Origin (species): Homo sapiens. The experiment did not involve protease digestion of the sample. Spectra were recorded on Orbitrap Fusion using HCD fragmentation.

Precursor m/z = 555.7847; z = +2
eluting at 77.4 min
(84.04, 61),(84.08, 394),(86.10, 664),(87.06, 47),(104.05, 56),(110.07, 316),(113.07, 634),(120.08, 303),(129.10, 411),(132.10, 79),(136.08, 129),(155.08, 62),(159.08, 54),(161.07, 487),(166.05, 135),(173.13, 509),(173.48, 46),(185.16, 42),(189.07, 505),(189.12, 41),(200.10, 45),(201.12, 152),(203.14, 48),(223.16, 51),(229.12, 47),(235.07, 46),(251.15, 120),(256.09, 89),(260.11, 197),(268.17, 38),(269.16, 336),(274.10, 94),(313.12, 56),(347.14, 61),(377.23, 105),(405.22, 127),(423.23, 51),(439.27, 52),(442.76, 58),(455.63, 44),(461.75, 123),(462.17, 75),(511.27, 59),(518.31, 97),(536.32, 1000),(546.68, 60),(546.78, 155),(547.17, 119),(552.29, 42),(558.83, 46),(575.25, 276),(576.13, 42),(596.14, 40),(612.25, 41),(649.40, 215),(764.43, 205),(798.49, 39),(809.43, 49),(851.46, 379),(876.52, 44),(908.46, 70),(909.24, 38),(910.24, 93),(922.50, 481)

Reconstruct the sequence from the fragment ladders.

The precursor sits at m/z 555.7847 with charge 2+, so the neutral mass is 1109.555 Da.

y ions in order from the C-terminus, measured from water plus a proton (19.018):
y1 132.10: +113.08 = L/I
y2 269.16: +137.06 = H
y4 439.27: +170.11 = a gap that fits A + V, or G + L/I (order open)
y5 536.32: +97.05 = P
y6 649.40: +113.08 = L/I
y7 764.43: +115.03 = D
y8 851.46: +87.03 = S
y9 922.50: +71.04 = A
Delta (MH+ - last y): 188.06 = a gap that fits G + M, or S + T (order open)

b ions: N-terminus first, starting mass one proton (1.007):
b2 189.07: +188.06 = a gap that fits G + M, or S + T (order open)
b3 260.11: +71.04 = A
b4 347.14: +87.03 = S
b5 462.17: +115.03 = D
b6 575.25: +113.08 = L/I

What the steps support is [188.06 Da]ASDLP[170.11 Da]HL; they leave the rest open. L = Leu or Ile.

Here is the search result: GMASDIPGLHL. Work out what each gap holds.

- GM: calculated 188.062, observed 188.06
- GL: calculated 170.106, observed 170.11
Its calculated mass is 1109.554 Da, and the precursor gives 1109.555.

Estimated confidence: high
Peaks accounted for: {"y(5)+": 536.32, "imm L/I": 86.10, "b(2)+": 189.07, "a(2)+": 161.07, "y(9)+": 922.50, "y(8)+": 851.46, "y(2)+": 269.16, "imm H": 110.07, "b(6)+": 575.25, "y(6)+": 649.40, "y(7)+": 764.43, "b(3)+": 260.11, "parent-H2O++": 546.78, "internal DI-CO": 201.12, "internal PGLH": 405.22, "y(9)++": 461.75, "y(2)-H2O+": 251.15, "internal ASD": 274.10, "internal ASD-H2O": 256.09, "y(1)+": 132.10, "b(5)+": 462.17, "internal PG": 155.08, "b(4)+": 347.14, "imm M": 104.05, "internal AS": 159.08, "y(4)+": 439.27, "internal DI": 229.12, "internal IPG": 268.17}